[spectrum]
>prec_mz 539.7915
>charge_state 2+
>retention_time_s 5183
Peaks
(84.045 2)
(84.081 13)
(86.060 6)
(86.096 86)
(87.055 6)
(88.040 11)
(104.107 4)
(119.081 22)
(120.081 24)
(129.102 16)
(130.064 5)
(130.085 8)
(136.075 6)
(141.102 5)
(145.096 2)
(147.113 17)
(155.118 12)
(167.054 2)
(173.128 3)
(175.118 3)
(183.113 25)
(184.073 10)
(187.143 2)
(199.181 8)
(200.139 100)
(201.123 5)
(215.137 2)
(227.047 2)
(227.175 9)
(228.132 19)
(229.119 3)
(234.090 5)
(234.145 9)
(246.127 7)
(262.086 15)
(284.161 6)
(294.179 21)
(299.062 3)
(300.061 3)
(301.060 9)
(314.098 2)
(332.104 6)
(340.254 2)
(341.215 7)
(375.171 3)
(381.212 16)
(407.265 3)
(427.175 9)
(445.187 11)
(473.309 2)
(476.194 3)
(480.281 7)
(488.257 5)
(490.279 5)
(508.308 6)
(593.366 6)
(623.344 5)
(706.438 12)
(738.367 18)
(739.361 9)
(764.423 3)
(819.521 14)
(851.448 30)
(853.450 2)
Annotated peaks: 84.081 = imm K-NH3; 86.096 = imm L/I; 87.055 = a1; 88.040 = imm D; 120.081 = imm F; 129.102 = y1-H2O; 130.085 = y1-NH3; 147.113 = y1; 187.143 = int TL-CO; 199.181 = int LL-CO; 200.139 = a2; 201.123 = int LD-CO; 215.137 = int TL; 227.175 = int LL; 228.132 = b2; 229.119 = int LD; 294.179 = y2; 341.215 = b3; 407.265 = y3; 508.308 = y4; 623.344 = y5; 738.367 = y6; 851.448 = y7
Leading candidate: NLLDDTLFK (99%)
Modified residues: none; Error: -2.0 ppm; Intensity explained: 60%; Bond coverage: 7 of 8; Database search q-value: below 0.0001; Source protein: U3 small nucleolar RNA-associated protein 20 (UTP20, P35194); Protein positions: 890-898

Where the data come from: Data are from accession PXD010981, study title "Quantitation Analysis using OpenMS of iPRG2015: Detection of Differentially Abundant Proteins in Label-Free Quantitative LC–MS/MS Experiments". Species sampled: Saccharomyces cerevisiae. Benchmark study testing how statistical analysis affects the detection of differentially abundant proteins in label-free LC-MS/MS. Four samples with a constant yeast tryptic digest background were spiked with six proteins at different known amounts, and each sample was analysed in three acquisitions. This project holds the OpenMS analysis exported to mzTab. Experimental condition: strain: S288c (ATCC 204508); material: tryptic digest of whole cells with spiked-in protein digests; spike-in mixture: sample 1. Digestion of the proteins employed trypsin. The mass spectrometer used was Q Exactive, with HCD as the fragmentation method.